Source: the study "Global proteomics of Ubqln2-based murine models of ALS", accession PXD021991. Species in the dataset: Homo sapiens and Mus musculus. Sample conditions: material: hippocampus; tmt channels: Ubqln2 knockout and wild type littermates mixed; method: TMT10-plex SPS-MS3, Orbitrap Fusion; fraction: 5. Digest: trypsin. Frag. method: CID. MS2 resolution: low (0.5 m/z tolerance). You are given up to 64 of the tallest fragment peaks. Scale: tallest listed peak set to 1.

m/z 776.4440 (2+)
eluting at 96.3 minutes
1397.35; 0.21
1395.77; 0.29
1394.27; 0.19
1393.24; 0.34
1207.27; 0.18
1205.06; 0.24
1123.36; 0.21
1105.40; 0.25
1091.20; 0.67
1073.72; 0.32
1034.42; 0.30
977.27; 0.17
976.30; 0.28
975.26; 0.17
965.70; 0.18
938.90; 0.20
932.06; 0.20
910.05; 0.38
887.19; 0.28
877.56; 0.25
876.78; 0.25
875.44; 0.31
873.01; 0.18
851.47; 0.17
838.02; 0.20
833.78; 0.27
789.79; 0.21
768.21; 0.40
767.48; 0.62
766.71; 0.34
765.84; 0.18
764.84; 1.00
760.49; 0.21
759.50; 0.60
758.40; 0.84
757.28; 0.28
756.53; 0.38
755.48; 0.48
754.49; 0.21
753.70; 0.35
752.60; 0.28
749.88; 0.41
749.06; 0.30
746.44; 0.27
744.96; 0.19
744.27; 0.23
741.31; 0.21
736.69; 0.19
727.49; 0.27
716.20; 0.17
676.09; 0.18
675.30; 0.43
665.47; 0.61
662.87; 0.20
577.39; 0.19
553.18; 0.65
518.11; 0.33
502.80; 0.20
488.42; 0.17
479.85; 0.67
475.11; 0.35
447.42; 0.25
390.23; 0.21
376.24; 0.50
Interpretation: [TMT6plex]-DENSVIFAAK[TMT6plex] (99%)
Modifications: a TMT 6/10/11-plex tag on the N-terminus and a TMT 6/10/11-plex tag on K10 | Share of listed intensity explained: 18% | Cleavages seen: 5 of 9 | Protein's organism: Mus musculus | Measured neutral mass: 1550.873 Da
What each peak is: 767.48 is prec-H2O^2, 665.47 is y4, 376.24 is y1, 675.30 is b4, 768.21 is prec-NH3^2, 518.11 is y3, 1034.42 is b7, 447.42 is y2, 1105.40 is b8